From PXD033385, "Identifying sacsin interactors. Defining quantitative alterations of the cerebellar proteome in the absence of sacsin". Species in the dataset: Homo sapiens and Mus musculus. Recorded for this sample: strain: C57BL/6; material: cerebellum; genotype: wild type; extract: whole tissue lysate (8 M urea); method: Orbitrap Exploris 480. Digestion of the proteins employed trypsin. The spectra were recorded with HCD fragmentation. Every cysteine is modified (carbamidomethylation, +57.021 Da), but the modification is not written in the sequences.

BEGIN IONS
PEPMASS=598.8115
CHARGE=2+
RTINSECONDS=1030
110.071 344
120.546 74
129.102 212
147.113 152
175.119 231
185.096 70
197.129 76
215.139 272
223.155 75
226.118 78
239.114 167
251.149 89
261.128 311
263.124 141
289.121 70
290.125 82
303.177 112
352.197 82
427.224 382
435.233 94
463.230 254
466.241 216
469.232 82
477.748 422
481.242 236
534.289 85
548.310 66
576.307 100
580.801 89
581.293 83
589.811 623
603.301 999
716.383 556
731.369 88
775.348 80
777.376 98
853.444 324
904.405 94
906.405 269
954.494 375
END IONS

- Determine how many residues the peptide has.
  Peptide length = 9 residues.

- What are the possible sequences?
  EITHIHYQR - 0.99

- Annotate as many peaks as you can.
  - 175.119: y1
- 303.177: y2
- 466.241: y3
- 603.301: y4
- 716.383: y5
- 853.444: y6
- 427.224: y6^2
- 954.494: y7
- 477.748: y7^2
- 534.289: y8^2
- 481.242: b4
- 469.232: y7-NH3^2
- 463.230: b4-H2O
- 576.307: b5-H2O
- 215.139: a2
- 589.811: precursor-H2O^2
- 223.155: internal-HI-CO
- 239.114: internal-TH
- 251.149: internal-HI
- 352.197: internal-ITH
- 110.071: imm(H)

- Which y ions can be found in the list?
  y1, y2, y3, y4, y5, y6, y7 and y8.

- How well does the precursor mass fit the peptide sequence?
  The m/z should be 598.8122 in theory, so the error is -1.1 ppm.

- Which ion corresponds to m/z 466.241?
  The peak at m/z 466.241 is assigned to y3, which represents the last 3 residues (YQR), charge 1+.

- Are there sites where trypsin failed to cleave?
  Missed cleavages: none.